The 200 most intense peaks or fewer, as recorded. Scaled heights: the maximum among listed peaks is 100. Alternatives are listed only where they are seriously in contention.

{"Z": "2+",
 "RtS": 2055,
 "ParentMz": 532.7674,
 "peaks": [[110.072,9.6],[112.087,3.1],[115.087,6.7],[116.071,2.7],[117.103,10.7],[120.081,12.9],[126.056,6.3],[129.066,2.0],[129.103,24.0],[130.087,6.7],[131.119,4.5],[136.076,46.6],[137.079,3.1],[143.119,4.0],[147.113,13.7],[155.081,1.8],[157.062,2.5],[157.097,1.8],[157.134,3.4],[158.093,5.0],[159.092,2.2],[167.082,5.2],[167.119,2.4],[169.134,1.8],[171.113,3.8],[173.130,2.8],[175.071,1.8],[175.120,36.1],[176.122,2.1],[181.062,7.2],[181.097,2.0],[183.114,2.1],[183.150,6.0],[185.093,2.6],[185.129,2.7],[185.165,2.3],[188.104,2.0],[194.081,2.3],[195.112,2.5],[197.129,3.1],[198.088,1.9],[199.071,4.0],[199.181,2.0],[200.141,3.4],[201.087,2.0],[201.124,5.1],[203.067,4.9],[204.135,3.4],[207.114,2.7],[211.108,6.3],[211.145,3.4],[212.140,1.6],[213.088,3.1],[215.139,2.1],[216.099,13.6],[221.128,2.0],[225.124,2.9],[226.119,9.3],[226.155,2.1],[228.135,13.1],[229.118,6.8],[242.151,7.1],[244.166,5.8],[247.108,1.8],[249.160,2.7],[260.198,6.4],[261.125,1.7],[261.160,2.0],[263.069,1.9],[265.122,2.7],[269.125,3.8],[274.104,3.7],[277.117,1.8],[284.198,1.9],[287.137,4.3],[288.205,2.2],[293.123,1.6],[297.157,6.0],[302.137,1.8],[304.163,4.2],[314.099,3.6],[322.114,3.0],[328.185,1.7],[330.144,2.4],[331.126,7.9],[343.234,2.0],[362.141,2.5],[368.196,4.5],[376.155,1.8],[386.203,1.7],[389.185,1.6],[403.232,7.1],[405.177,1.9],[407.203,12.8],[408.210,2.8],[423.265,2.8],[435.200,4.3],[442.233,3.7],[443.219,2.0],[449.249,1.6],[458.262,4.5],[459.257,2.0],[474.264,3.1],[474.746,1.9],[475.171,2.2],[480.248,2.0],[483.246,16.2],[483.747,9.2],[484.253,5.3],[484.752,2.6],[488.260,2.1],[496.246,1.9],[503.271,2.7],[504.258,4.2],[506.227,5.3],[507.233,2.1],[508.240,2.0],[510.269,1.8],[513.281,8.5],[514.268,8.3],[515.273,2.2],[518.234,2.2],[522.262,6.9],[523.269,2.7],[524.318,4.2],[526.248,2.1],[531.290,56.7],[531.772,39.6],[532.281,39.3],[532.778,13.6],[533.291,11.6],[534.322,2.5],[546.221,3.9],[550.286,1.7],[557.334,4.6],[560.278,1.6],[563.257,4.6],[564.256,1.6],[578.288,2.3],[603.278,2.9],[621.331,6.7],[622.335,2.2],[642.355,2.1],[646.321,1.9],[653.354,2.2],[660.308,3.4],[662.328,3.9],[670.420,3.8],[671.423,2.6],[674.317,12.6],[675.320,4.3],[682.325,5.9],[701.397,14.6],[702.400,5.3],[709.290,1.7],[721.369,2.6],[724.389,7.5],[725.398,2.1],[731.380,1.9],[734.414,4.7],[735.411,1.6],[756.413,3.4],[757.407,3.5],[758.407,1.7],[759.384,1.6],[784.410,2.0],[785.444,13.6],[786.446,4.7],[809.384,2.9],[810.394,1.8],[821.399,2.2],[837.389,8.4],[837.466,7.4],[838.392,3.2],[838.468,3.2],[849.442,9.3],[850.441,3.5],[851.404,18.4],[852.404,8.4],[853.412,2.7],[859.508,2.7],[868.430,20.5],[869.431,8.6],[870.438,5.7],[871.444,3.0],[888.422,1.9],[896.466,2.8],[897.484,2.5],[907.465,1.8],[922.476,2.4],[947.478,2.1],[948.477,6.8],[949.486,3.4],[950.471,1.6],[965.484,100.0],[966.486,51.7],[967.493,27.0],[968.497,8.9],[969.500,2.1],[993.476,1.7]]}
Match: SQDLVDM[Oxidation]LK (prob. 90%)
Mods: oxidation on M7; Formula: C44H77N11O17S; Mass error: -1.6 ppm; Share of listed intensity explained: 13%; Backbone bonds with an ion: 6 of 8; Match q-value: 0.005; Residues the ladder does not order: S1-Q2, D6-M7
Ions assigned: 147.113 is y1 | 260.198 is y2 | 522.262 is y4 | 621.331 is y5 | 734.414 is y6 | 849.442 is y7 | 216.099 is b2 | 331.126 is b3 | 129.103 is y1-H2O | 130.087 is y1-NH3 | 343.234 is y3-CH4SO | 458.262 is y4-CH4SO | 557.334 is y5-CH4SO | 670.420 is y6-CH4SO | 785.444 is y7-CH4SO | 480.248 is y8-H2O(2+) | 198.088 is b2-H2O | 199.071 is b2-NH3 | 314.099 is b3-NH3 | 526.248 is b5-NH3 | 188.104 is a2 | 523.269 is y4 iso1 | 622.335 is y5 iso1 | 671.423 is y6-CH4SO iso1 | 735.411 is y6 iso1 | 786.446 is y7-CH4SO iso1 | 850.441 is y7 iso1

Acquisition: Enzymatic digestion was performed using trypsin. Fragmented by HCD.